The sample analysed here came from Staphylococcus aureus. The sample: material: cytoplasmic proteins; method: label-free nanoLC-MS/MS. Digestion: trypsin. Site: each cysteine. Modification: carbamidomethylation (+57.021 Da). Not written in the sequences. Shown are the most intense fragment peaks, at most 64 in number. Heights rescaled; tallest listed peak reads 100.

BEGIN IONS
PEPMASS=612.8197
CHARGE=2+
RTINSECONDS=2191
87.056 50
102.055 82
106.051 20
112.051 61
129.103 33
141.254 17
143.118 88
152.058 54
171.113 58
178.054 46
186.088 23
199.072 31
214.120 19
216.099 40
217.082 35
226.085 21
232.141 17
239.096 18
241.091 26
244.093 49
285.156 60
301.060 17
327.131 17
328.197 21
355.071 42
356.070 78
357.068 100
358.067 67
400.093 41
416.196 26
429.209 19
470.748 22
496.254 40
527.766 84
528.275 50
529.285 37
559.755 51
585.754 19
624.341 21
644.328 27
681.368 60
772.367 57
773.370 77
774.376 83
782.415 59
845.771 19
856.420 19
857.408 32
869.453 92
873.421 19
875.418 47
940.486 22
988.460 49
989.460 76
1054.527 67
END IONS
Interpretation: AVNASTGKYTGR 99%
Formula: C51H85N17O18
Theoretical neutral mass: 1223.6258 Da
Share of listed intensity explained: 33%
Cleavages seen: 8 of 11
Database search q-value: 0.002
Observed mass: 1223.625 Da
Residues the ladder does not order: A1-V2, Y9-T10, G11-R12
Assignments: 869.45 = y8 | 143.12 = a2 | 527.77 = y10++ | 1054.53 = y10 | 285.16 = b3 | 681.37 = y6 | 782.42 = y7 | 171.11 = b2 | 87.06 = N immonium | 875.42 = b9-NH3 | 496.25 = y4 | 940.49 = y9 | 470.75 = y9++ | 624.34 = y5 | 232.14 = y2